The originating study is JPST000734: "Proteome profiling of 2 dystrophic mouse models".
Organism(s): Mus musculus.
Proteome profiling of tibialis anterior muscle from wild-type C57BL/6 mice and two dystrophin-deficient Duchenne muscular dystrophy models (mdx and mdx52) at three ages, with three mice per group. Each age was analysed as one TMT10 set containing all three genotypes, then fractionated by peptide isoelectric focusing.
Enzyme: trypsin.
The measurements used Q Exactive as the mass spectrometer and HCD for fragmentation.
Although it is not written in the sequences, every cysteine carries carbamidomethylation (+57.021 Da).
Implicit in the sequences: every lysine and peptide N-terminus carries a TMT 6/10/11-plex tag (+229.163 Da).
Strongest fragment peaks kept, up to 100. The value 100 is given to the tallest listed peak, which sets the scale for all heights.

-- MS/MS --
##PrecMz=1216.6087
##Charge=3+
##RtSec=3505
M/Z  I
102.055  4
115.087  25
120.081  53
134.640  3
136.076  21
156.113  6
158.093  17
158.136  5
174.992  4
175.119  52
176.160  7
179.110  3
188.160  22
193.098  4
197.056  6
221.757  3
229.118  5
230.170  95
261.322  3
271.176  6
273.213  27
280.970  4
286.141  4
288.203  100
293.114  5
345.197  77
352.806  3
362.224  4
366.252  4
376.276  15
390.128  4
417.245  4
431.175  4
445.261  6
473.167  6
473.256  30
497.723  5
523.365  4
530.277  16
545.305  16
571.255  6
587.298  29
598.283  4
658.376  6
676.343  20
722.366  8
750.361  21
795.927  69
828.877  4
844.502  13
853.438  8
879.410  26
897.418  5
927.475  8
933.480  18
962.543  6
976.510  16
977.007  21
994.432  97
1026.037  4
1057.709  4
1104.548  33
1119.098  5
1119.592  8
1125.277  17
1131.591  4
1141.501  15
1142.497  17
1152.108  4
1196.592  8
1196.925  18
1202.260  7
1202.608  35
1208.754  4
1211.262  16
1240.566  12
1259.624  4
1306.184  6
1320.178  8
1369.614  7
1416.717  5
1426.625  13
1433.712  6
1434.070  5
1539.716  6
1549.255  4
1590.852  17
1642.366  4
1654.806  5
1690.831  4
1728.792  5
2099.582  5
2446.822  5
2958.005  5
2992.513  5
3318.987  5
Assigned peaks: 175.12 y1 | 288.20 y2 | 417.25 y3 | 545.31 y5 | 676.34 y6 | 933.48 y9 | 1104.55 y11 | 1590.85 y13 | 795.93 y13++ | 853.44 y14++ | 976.51 y16++ | 345.20 b1 | 473.26 b2 | 530.28 b3 | 587.30 b4 | 750.36 b5 | 879.41 b6 | 994.43 b7 | 1141.50 b8 | 1240.57 b9 | 1369.61 b10 | 1426.63 b11 | 1539.72 b12 | 158.09 y1-NH3 | 271.18 y2-NH3 | 445.26 a2 | 722.37 a5 | 229.12 int VE | 286.14 int VEG | 293.11 int YE | 658.38 int KEGN | 102.06 imm. E | 120.08 imm. F | 136.08 imm. Y | 230.17 intact tag | 977.01 y16++ 13C | 1142.50 b8 13C
Match: DQGGYEDFVEGLRVFDKEGNGTVMGAELR via the M+1 peak, very high
Modifications: only the fixed ones
Calculated mass: 3645.8139 Da
Explained intensity: 69%
Bonds covered: 22 of 28
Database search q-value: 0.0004
Source protein: Myosin light chain 1/3, skeletal muscle isoform (Myl1, P05977)
Organism: Mus musculus